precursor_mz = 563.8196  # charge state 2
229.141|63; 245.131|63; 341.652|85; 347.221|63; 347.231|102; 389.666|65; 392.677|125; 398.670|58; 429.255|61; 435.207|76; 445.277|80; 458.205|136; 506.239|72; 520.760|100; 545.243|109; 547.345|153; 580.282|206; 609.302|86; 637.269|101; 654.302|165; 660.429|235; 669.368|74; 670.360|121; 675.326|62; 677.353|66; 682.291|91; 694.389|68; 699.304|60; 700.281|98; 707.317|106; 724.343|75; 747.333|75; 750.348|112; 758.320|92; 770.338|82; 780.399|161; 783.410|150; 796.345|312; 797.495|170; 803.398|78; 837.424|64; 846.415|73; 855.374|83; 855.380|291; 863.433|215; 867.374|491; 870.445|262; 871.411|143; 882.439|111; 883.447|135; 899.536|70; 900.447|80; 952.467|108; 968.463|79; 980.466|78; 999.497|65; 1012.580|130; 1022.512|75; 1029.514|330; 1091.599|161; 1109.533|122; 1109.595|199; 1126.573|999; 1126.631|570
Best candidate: NNTHLSITVK - very likely
Elemental formula: C48H83N15O16; Calculated mass: 1125.6142 Da; Precursor error: +9.2 ppm; Explained intensity: 15%; Bond coverage: 5 of 9; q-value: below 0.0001; Observed mass: 1125.625 Da; Stretches of unproven order: N2-T3, S6-I7, T8-K10
Peaks accounted for: 347.23 y3, 547.35 y5, 580.28 b5, 660.43 y6, 780.40 b7, 797.50 y7, 863.43 b8-H2O, 1012.58 y9

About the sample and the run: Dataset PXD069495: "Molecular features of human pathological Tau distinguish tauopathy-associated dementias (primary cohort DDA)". The sample was taken from Homo sapiens. Protein digestion was performed with trypsin. Note that the instrument was timsTOF Pro.